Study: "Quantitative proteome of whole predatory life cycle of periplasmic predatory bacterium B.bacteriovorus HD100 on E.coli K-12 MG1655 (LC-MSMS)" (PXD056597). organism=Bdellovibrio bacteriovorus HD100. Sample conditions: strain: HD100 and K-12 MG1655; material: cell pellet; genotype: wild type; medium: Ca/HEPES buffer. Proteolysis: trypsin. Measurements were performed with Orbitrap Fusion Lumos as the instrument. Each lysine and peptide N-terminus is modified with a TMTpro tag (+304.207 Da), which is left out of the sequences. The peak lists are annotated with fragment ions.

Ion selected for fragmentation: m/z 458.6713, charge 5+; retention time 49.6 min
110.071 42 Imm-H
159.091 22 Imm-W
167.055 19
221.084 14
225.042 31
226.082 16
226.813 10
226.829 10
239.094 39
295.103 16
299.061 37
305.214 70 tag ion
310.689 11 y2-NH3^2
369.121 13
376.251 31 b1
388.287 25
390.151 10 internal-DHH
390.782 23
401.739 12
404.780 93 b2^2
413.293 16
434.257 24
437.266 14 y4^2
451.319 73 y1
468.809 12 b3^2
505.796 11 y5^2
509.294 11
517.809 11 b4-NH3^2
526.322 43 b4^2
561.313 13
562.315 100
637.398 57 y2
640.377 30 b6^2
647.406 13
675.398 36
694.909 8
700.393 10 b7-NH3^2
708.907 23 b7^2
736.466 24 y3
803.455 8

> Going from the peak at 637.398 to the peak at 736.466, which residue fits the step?
Gap 99.068: valine (V), residue mass 99.068.

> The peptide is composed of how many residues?
The peptide is 11 residues long.

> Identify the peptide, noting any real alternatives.
1. AKQDLDHHVWK: secure, 99%

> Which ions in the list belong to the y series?
y1, y2, y3, y4 and y5.

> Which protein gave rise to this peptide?
tRNA(Ile)-lysidine synthase (tilS, Q6MLS8), residues 6 to 16.

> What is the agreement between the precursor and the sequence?
The expected m/z is 458.6715, making the error -0.4 ppm.

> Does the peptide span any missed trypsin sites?
1 in total, after K2.